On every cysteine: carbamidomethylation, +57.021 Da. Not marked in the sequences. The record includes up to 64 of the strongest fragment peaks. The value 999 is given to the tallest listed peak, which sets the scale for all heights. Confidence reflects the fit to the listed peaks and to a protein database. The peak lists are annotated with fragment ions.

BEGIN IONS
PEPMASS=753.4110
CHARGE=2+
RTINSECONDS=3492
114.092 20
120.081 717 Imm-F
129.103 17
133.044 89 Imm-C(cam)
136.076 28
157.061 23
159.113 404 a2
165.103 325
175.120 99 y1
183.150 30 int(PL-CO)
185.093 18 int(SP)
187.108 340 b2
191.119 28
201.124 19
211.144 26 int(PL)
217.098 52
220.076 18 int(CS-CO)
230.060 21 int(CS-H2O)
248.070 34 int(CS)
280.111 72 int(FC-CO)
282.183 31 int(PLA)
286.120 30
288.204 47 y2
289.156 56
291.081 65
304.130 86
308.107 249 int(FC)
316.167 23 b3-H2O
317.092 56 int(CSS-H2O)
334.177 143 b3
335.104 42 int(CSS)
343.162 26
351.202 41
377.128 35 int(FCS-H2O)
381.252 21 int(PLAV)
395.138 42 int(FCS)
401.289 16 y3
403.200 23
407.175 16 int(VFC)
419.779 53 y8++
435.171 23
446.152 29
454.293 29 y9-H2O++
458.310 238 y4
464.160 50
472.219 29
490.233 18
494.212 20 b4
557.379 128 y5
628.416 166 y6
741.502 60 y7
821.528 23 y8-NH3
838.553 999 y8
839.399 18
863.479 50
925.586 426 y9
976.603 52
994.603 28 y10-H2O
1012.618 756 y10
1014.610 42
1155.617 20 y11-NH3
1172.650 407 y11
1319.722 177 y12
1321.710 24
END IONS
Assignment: SVFCSSPLAVGLLR, 0.99
Elemental formula: C67H112N18O19S; Monoisotopic mass: 1504.8072 Da; Precursor mass error: +0.2 ppm; Matched intensity: 84%; Bond coverage: 12 of 13; Neutral mass: 1504.807 Da

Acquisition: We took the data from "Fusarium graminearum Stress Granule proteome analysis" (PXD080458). The analysed material came from Fusarium graminearum. Sample conditions: extract: stress granule-enriched fraction. Proteins were proteolysed with trypsin. Instrument = Q Exactive.